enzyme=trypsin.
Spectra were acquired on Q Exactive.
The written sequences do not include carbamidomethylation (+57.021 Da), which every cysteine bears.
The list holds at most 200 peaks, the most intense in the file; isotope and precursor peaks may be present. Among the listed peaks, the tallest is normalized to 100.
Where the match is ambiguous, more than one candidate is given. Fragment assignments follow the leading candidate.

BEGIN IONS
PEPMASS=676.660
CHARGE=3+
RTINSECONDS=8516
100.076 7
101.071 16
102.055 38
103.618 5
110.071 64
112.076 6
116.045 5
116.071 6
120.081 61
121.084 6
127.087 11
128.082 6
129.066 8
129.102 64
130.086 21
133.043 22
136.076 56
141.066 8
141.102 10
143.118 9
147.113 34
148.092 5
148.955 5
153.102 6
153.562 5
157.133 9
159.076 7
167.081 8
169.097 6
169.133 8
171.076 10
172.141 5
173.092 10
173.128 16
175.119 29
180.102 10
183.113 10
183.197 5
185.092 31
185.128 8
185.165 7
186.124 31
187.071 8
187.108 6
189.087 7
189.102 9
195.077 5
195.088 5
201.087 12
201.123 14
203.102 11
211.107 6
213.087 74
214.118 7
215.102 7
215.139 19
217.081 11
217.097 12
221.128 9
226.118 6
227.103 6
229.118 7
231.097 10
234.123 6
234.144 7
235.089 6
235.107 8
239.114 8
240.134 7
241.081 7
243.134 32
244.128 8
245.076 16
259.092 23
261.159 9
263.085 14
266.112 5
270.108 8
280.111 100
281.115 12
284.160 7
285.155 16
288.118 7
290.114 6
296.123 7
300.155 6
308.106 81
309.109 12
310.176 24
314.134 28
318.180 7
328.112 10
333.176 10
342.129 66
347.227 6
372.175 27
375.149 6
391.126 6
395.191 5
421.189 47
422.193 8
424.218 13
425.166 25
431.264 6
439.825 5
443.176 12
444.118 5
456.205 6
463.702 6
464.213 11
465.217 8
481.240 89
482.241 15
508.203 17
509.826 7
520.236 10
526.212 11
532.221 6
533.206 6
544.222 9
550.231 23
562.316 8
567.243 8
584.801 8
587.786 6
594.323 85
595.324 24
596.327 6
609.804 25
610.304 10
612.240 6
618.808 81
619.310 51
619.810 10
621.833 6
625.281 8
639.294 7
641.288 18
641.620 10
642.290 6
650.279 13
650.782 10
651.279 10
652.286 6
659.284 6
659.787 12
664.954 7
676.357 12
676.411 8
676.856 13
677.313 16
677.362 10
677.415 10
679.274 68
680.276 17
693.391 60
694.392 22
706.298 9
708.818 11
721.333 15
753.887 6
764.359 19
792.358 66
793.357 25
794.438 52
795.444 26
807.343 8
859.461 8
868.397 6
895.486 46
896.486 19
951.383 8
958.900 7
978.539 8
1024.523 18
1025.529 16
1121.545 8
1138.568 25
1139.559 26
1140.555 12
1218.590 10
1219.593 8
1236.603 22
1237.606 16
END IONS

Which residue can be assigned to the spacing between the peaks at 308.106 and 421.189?
A residue mass of 113.084, that of leucine or isoleucine (L/I), matches the observed gap of 113.083.

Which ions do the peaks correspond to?
147.113 = y1 +K; 310.176 = y2 +Y; 424.218 = y3 +N; 481.240 = y4 +G; 594.323 = y5 +I; 693.391 = y6 +V; 794.438 = y7 +T; 895.486 = y8 +T; 1024.523 = y9 +E; 1139.559 = y10 +D; 1236.603 = y11 +P; 618.808 = y11^2; 308.106 = b2 +CF; 421.189 = b3 +I; 550.231 = b4 +E; 679.274 = b5 +E; 792.358 = b6 +I; 129.102 = y1-H2O; 130.086 = y1-NH3; 464.213 = y4-NH3; 1121.545 = y10-H2O; 1218.590 = y11-H2O; 609.804 = y11-H2O^2; 532.221 = b4-H2O; 133.043 = a1; 280.111 = a2; 651.279 = a5; 764.359 = a6; 173.128 = internal TV-CO; 183.113 = internal TV-H2O; 185.092 = internal PD-CO; 201.123 = internal TV; 203.102 = internal TT; 213.087 = internal PD; 215.139 = internal IE-CO; 217.081 = internal DE-CO; 231.097 = internal ET; 241.081 = internal EE-H2O; 243.134 = internal IE; 245.076 = internal DE; 259.092 = internal EE; 261.159 = internal FI; 285.155 = internal IGN; 342.129 = internal PDE; 372.175 = internal IEE; 443.176 = internal PDET; 544.222 = internal PDETT; 102.055 = imm(E); 120.081 = imm(F); 136.076 = imm(Y); 121.084 = imm(F) iso1; 281.115 = a2 iso1; 309.109 = b2 iso1; 422.193 = b3 iso1; 482.241 = y4 iso1; 595.324 = y5 iso1; 596.327 = y5 iso2; 610.304 = y11-H2O^2 iso1; 619.310 = y11^2 iso1; 619.810 = y11^2 iso2; 652.286 = a5 iso1; 680.276 = b5 iso1; 694.392 = y6 iso1; 793.357 = b6 iso1; 795.444 = y7 iso1; 896.486 = y8 iso1; 1025.529 = y9 iso1; 1140.555 = y10 iso1; 1219.593 = y11-H2O iso1; 1237.606 = y11 iso1

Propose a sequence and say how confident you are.
  CFIEEIPDETTVIGNYK | almost certain, 99%